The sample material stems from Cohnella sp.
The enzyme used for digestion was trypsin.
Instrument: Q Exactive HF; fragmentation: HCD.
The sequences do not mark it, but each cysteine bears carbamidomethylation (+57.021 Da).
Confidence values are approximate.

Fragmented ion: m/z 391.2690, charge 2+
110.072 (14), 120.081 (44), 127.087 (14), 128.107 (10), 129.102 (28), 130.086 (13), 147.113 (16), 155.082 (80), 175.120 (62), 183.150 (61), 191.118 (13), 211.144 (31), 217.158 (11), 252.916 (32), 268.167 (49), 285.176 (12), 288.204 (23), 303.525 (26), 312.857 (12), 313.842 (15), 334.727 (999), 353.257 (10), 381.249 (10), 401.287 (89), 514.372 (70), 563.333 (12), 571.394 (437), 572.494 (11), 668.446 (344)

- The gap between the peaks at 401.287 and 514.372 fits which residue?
  Observed 113.085, residue mass 113.084, matched to leucine or isoleucine (L/I).

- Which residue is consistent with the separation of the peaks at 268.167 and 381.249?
  gap=113.082; residue=leucine or isoleucine (L/I); residue mass=113.084

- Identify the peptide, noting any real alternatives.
  1. IPGILLR: very strong, 99%

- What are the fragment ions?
    175.120 y1
  288.204 y2
  401.287 y3
  514.372 y4
  571.394 y5
  668.446 y6
  334.727 y6(2+)
  211.144 b2
  268.167 b3
  381.249 b4
  183.150 a2
  353.257 a4
  127.087 internal PG-28
  155.082 internal PG